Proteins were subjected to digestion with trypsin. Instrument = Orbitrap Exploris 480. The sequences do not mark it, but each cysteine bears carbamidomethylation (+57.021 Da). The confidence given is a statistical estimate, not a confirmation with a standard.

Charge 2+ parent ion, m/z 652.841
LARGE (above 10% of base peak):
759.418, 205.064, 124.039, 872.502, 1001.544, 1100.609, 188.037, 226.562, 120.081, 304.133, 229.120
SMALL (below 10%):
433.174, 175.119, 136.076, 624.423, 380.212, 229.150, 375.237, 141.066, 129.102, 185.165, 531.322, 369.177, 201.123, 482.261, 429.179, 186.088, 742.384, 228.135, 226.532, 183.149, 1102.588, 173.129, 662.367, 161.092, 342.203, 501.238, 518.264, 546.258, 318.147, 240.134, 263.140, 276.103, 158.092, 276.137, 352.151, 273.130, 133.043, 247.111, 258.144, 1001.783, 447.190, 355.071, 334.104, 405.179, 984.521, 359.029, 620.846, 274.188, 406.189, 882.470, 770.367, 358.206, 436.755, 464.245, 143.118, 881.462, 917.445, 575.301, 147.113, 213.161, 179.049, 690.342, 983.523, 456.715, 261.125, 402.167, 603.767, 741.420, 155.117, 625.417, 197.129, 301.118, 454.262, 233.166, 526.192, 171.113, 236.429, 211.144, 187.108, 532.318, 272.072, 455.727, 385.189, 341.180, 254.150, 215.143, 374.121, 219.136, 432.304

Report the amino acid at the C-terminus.
R = arginine.

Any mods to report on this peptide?
Yes, oxidation on M2.

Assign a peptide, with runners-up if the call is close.
GM[+15.9949]VELPMGVTVR
Posterior probability: 99%
Next best: nothing close

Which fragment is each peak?
175.119 y1 +R | 274.188 y2 +V | 375.237 y3 +T | 531.322 y5 +GV | 662.367 y6 +M | 759.418 y7 +P | 380.212 y7^2 | 872.502 y8 +L | 436.755 y8^2 | 1001.544 y9 +E | 1100.609 y10 +V | 205.064 b2 +GM[+15.9949] | 304.133 b3 +V | 433.174 b4 +E | 546.258 b5 +L | 158.092 y1-NH3 | 358.206 y3-NH3 | 742.384 y7-NH3 | 984.521 y9-NH3 | 141.066 b2-CH4SO | 240.134 b3-CH4SO | 369.177 b4-CH4SO | 482.261 b5-CH4SO | 276.137 a3 | 405.179 a4 | 518.264 a5 | 173.129 internal VT-CO | 183.149 internal LP-CO | 201.123 internal VT | 211.144 internal LP | 229.120 internal VE | 247.111 internal M[+15.9949]V | 258.144 internal GVT | 342.203 internal VEL | 385.189 internal PMGV